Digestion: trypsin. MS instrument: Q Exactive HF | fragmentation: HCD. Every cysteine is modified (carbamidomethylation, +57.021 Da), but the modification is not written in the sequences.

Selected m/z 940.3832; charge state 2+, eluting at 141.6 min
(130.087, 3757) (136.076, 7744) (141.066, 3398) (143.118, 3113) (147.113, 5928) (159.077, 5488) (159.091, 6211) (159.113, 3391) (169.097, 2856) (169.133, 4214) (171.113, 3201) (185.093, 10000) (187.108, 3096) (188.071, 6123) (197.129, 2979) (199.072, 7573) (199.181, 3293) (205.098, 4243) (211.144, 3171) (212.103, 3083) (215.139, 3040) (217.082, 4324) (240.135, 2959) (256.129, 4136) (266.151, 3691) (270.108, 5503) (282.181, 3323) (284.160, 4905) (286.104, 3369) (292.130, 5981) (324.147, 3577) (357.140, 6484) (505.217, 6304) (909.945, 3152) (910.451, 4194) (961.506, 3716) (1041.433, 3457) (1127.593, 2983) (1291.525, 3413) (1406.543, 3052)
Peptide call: ASESVDSYGNSFMHWY, 90%
Elemental formula: C84H110N20O28S; Explained intensity: 29%; Backbone bonds with an ion: 5 of 15; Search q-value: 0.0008; Observed mass: 1878.752 Da; Specificity: one end was not made by the enzyme; Order taken from the database: A1-S2, E3-V5, S7-Y8, G9-M13, H14-Y16
Identified fragments: 136.076 = imm. Y | 141.066 = b2-18 | 159.077 = b2 | 159.091 = imm. W | 270.108 = b3-18 | 357.140 = b4-18 | 505.217 = y3 | 1041.433 = y8 | 1291.525 = y10 | 1406.543 = y11